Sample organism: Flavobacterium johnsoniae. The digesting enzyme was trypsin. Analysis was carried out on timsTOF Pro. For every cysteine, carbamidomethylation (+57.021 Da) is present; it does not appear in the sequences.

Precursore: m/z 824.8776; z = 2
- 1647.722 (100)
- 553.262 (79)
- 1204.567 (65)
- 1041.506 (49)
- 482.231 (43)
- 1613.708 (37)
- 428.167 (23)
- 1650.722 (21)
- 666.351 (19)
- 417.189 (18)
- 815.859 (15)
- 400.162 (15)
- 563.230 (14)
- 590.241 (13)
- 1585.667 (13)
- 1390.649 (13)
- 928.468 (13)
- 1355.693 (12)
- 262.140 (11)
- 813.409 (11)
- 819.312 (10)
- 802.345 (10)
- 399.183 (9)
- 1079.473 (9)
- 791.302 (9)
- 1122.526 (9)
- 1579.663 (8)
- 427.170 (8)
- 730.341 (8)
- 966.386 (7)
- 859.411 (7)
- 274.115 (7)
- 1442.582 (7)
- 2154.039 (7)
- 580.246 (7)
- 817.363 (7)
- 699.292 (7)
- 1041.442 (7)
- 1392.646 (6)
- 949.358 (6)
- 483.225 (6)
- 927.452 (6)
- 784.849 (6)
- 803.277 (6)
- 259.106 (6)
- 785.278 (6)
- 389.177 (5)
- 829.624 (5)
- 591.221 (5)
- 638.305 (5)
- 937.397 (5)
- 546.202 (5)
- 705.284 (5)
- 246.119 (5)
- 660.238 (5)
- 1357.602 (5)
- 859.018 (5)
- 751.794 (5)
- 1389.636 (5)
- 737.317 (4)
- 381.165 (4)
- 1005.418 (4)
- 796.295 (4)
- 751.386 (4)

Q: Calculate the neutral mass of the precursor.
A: 1647.741 Da = 2 × (m/z − 1.00728).

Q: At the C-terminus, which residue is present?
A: K = lysine.

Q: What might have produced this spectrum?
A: GNSWYNNFIAGYDK
ID confidence: 99%

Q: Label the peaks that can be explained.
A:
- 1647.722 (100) unknown
- 553.262 (79) y5
- 1204.567 (65) y10
- 1041.506 (49) y9
- 482.231 (43) y4
- 1613.708 (37) unknown
- 428.167 (23) unknown
- 1650.722 (21) unknown
- 666.351 (19) y6
- 417.189 (18) unknown
- 815.859 (15) precursor-H2O^2
- 400.162 (15) unknown
- 563.230 (14) unknown
- 590.241 (13) b5-H2O
- 1585.667 (13) unknown
- 1390.649 (13) y11
- 928.468 (13) unknown
- 1355.693 (12) unknown
- 262.140 (11) y2
- 813.409 (11) y7
- 819.312 (10) b7-NH3
- 802.345 (10) unknown
- 399.183 (9) unknown
- 1079.473 (9) b9-NH3
- 791.302 (9) unknown
- 1122.526 (9) unknown
- 1579.663 (8) unknown
- 427.170 (8) b4-H2O
- 730.341 (8) y12-H2O^2
- 966.386 (7) b8-NH3
- 859.411 (7) unknown
- 274.115 (7) unknown
- 1442.582 (7) unknown
- 2154.039 (7) unknown
- 580.246 (7) unknown
- 817.363 (7) unknown
- 699.292 (7) unknown
- 1041.442 (7) unknown
- 1392.646 (6) unknown
- 949.358 (6) unknown
- 483.225 (6) unknown
- 927.452 (6) y8
- 784.849 (6) unknown
- 803.277 (6) unknown
- 259.106 (6) b3
- 785.278 (6) unknown
- 389.177 (5) unknown
- 829.624 (5) unknown
- 591.221 (5) b5-NH3
- 638.305 (5) unknown
- 937.397 (5) unknown
- 546.202 (5) unknown
- 705.284 (5) unknown
- 246.119 (5) unknown
- 660.238 (5) unknown
- 1357.602 (5) unknown
- 859.018 (5) unknown
- 751.794 (5) unknown
- 1389.636 (5) unknown
- 737.317 (4) unknown
- 381.165 (4) unknown
- 1005.418 (4) unknown
- 796.295 (4) unknown
- 751.386 (4) unknown

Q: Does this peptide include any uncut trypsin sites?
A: It has none.

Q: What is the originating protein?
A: TonB-dependent transporter Oar-like beta-barrel domain-containing protein (Fjoh_3841, A5FD66), residues 433 to 446.

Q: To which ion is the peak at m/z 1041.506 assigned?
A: Peak at m/z 1041.506, assigned y9: the last 9 residues (NNFIAGYDK), charge 1+.

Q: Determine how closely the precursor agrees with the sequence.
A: Computed m/z 824.8732, giving +5.4 ppm error.